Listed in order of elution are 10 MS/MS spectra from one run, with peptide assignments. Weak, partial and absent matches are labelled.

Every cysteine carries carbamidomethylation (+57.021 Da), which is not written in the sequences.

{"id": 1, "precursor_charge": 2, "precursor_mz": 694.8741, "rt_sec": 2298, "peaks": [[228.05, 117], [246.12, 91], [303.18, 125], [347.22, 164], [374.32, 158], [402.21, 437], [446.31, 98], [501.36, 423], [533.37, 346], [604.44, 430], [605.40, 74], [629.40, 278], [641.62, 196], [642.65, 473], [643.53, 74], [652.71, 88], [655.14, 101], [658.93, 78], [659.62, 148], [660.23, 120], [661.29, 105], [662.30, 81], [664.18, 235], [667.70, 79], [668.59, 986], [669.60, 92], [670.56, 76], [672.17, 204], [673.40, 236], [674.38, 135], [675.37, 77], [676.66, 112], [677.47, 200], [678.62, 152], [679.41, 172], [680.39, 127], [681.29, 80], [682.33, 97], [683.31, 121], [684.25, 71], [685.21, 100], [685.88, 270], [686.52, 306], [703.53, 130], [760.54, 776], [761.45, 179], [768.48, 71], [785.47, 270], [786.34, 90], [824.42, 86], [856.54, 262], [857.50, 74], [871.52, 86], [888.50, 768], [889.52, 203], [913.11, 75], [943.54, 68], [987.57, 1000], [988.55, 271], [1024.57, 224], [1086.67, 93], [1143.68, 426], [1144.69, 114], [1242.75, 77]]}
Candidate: KDSAPQTQSSIVK
Confidence: 0.98
Labelled peaks: y9 at 987.57 | b4 at 402.21 | b11 at 1143.68 | y5 at 533.37 | y9 13C at 988.55 | parent-H2O(2+) at 685.88 | b8 at 856.54 | a4 at 374.32 | a3 at 303.18 | b11 13C at 1144.69 | y4 at 446.31 | y2 at 246.12 | b8 13C at 857.50 | b9 at 943.54

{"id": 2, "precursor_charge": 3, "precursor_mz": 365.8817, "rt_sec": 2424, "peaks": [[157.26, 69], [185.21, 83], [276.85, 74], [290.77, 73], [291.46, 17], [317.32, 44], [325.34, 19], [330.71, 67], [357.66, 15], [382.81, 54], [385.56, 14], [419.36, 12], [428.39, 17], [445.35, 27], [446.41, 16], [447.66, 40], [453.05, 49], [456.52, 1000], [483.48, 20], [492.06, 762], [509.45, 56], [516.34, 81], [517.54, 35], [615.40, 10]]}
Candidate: LSLAAAISHGR
Confidence: 0.80
Labelled peaks: y4 or b5 at 456.52 | y10(2+) at 492.06 | y3(2+) or y5-NH3(3+) at 185.21 | y1-H2O at 157.26 | b6-H2O at 509.45

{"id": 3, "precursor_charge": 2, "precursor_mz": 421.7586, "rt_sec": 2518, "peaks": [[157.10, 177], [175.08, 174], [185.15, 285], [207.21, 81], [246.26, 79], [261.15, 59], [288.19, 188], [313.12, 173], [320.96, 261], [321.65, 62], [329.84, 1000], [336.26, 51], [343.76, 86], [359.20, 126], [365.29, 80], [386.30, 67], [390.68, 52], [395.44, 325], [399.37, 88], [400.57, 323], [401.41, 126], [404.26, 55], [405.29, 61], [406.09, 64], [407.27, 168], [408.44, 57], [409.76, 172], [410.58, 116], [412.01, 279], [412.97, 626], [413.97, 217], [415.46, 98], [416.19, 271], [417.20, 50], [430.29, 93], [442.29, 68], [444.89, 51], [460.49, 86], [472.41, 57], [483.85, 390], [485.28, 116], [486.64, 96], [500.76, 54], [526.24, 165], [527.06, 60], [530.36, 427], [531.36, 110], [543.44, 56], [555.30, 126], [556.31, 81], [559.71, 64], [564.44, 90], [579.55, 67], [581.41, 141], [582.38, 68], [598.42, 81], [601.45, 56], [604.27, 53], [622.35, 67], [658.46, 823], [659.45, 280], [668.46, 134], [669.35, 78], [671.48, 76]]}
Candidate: ALQELLR
Confidence: 0.90
Labelled peaks: y5(2+) at 329.84 | y5 at 658.46 | parent-H2O(2+) at 412.97 | y4 at 530.36 | b2 at 185.15 | y5 13C at 659.45 | y2 at 288.19 | y1-H2O or a2 at 157.10 | y1 at 175.08 | b3 at 313.12 | b6 at 668.46 | b5 at 555.30 | y4 13C at 531.36 | b4 at 442.29 | y6(2+) at 386.30

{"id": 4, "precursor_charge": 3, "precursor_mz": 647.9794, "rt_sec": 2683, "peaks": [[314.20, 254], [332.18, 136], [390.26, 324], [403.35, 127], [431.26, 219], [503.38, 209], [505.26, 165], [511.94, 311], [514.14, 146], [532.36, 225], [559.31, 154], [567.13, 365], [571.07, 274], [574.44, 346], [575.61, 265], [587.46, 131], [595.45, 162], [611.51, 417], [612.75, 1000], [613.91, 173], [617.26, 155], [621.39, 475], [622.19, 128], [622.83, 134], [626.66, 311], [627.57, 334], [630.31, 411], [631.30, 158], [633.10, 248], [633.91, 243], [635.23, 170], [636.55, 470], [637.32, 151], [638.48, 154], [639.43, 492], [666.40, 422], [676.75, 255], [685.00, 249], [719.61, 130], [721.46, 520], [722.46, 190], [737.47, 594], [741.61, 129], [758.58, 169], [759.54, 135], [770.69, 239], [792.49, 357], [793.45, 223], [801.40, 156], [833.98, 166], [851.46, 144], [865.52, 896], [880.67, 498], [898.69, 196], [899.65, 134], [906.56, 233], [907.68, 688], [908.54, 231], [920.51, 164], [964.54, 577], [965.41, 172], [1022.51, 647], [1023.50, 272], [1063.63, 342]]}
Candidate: DGHPCPGAVSPGPSGLPPSR
Confidence: 0.90
Labelled peaks: y10 at 964.54 | b7 at 721.46 | y13(2+) at 611.51 | b12(2+) at 567.13 | b8 or b17(2+) at 792.49 | y6 at 626.66 | b7 13C at 722.46 | y10 13C at 965.41

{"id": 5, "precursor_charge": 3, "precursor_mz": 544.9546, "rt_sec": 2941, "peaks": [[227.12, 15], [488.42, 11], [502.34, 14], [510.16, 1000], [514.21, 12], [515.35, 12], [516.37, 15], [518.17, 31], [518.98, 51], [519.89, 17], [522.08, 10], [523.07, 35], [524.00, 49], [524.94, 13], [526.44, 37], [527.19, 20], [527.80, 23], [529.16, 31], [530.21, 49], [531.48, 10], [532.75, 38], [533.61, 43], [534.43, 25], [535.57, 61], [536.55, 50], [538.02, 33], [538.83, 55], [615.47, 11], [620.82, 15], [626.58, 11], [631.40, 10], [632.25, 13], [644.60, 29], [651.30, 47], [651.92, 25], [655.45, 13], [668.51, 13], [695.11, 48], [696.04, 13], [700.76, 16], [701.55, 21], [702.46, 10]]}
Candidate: unknown

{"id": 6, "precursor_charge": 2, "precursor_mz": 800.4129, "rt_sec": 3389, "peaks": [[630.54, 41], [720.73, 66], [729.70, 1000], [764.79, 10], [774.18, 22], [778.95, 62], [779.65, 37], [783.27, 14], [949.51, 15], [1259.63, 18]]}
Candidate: not identified

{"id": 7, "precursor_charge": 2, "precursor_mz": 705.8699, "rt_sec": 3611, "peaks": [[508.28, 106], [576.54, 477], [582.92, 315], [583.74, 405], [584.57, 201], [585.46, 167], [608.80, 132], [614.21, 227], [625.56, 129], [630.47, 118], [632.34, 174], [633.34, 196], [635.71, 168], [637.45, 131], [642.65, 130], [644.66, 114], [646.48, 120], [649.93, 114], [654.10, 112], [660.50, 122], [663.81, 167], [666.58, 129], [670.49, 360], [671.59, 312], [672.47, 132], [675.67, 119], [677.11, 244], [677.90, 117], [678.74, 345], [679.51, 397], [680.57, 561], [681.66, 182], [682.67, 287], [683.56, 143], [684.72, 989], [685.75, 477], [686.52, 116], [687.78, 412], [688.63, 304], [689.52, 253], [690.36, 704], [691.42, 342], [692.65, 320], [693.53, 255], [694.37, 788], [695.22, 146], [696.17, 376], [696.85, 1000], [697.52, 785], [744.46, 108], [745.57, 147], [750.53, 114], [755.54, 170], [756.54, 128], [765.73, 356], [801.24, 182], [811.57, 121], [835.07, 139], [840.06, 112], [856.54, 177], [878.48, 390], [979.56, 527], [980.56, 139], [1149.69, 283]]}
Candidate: SSWAFSVSLGELK
Confidence: 0.40
Labelled peaks: parent-H2O(2+) at 696.85 | y9 at 979.56 | y7 at 745.57 | y9 13C at 980.56 | y6 at 646.48

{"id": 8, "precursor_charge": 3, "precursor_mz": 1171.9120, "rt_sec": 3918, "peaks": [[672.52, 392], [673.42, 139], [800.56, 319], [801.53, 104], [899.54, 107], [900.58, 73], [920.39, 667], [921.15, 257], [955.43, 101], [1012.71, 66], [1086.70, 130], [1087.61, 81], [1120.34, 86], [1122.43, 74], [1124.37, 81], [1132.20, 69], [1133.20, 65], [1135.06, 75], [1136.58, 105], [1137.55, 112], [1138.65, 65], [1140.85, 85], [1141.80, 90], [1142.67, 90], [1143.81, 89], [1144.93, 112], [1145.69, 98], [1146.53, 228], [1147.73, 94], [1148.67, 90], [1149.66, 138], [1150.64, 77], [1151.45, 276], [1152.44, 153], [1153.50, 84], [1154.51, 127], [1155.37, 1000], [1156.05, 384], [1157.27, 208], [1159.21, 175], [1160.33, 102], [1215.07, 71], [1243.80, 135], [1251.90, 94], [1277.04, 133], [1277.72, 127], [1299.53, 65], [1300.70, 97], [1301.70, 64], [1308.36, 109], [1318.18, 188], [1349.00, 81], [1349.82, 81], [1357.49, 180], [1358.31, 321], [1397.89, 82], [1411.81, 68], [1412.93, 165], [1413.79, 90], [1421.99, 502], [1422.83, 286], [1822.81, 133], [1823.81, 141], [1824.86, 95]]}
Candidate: VRDFLDQLVDVDEDEEAGGPACALVQPSTIVR
Confidence: 0.90
Labelled peaks: b26(2+) at 1421.99 | y6 at 672.52 | y7 at 800.56 | b26-H2O(2+) at 1412.93 | y6 13C at 673.42 | y11 at 1243.80 | b9 at 1086.70 | b24(2+) at 1308.36 | y8 at 899.54 | y7 13C at 801.53 | b11 at 1300.70 | b23(2+) at 1251.90 | b12-H2O at 1397.89 | b9 13C at 1087.61 | y8 13C at 900.58 | y13 at 1411.81 | y9 at 1012.71 | b11 13C at 1301.70

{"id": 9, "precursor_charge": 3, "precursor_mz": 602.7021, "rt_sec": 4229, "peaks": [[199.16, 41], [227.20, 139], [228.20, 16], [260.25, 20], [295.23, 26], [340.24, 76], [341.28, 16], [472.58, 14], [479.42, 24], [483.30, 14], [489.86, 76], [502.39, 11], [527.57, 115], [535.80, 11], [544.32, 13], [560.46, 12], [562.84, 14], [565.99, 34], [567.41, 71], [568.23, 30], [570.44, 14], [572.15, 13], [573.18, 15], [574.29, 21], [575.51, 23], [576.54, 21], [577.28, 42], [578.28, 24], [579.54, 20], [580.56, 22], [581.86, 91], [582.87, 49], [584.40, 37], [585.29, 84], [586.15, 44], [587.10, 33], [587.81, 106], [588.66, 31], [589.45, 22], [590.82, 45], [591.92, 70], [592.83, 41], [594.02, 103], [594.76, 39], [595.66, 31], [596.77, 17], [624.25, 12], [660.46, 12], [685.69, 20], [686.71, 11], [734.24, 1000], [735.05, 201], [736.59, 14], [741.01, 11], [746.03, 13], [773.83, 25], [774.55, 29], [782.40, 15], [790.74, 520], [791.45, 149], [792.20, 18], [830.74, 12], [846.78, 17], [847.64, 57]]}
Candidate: ILIPWLLSPERLDIK
Confidence: 0.99
Labelled peaks: y12(2+) at 734.24 | y13(2+) at 790.74 | b2 at 227.20 | y13(3+) or y9-NH3(2+) at 527.57 | b10(2+) at 581.86 | b3 at 340.24 | a2 at 199.16 | y8(2+) at 479.42 | y2 at 260.25

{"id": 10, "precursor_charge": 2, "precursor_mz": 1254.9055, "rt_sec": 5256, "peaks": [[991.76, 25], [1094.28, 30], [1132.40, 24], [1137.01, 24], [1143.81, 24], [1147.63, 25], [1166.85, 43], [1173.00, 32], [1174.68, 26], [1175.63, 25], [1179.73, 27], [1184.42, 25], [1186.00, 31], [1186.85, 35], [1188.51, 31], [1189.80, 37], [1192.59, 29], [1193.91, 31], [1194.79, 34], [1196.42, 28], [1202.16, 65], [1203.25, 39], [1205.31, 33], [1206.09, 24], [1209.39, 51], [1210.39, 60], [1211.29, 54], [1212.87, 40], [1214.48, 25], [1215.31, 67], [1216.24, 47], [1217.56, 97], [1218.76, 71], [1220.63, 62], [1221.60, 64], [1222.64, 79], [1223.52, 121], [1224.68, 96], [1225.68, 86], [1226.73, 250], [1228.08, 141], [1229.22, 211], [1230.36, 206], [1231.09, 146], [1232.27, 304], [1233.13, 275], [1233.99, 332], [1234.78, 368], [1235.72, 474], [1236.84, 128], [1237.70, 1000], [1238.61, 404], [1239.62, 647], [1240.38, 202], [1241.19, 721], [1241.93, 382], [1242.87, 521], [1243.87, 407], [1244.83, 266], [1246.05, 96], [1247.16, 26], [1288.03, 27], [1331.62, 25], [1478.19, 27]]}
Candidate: not identified

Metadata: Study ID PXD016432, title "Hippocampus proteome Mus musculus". The sample under study is from Mus musculus. The proteins had been digested by trypsin. Precursors were fragmented using CID; instrument: Orbitrap Fusion ETD. Fragment masses are of low resolution, good to about 0.5 m/z.